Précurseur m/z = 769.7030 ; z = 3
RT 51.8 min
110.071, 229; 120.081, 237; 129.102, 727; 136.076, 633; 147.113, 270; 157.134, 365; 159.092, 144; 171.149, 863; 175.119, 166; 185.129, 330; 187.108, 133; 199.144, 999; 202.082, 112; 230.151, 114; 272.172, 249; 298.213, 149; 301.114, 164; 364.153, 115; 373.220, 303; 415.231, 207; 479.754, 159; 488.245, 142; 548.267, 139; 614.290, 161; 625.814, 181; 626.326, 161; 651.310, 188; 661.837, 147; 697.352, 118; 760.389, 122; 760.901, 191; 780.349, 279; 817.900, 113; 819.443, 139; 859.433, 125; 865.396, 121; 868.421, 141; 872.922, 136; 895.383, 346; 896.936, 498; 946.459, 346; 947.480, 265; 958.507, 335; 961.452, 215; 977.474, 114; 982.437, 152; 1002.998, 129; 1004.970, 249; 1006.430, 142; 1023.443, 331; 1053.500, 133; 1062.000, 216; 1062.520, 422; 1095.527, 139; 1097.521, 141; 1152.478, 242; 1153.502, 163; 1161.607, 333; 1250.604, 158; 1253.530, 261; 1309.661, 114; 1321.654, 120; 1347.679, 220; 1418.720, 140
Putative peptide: LANSEGTSEAWVDQFTRPGNK (99%)
Modifications: none; Precursor mass error: -2.4 ppm; Intensity explained: 35%; Bond coverage: 14 of 20; Protein: Isoform 2 of Peroxisomal targeting signal 1 receptor (Pex5, O09012-2); Protein positions: 211-231; Protein's organism: Mus musculus; Precursor neutral mass: 2306.087 Da
Peak annotations:
147.113 → y1
415.231 → y4
819.443 → y7
1062.520 → y9
1161.607 → y10
1347.679 → y11
1418.720 → y12
817.900 → y14++
868.421 → y15++
896.936 → y16++
961.452 → y17++
1004.970 → y18++
1062.000 → y19++
1097.521 → y20++
185.129 → b2
129.102 → y1-H2O
859.433 → y15-H2O++
1053.500 → y19-NH3++
157.134 → a2
120.081 → imm(F)
159.092 → imm(W)

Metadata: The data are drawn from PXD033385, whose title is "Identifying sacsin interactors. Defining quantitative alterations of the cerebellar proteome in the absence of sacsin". The study's record names Homo sapiens and Mus musculus. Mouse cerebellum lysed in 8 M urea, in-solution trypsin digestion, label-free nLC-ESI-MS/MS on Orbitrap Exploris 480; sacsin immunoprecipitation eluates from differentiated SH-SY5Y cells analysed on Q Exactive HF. The sample: strain: C57BL/6; material: cerebellum; genotype: Sacs knockout; extract: whole tissue lysate (8 M urea); method: Orbitrap Exploris 480. Protein digestion was performed with trypsin. Acquired with HCD fragmentation.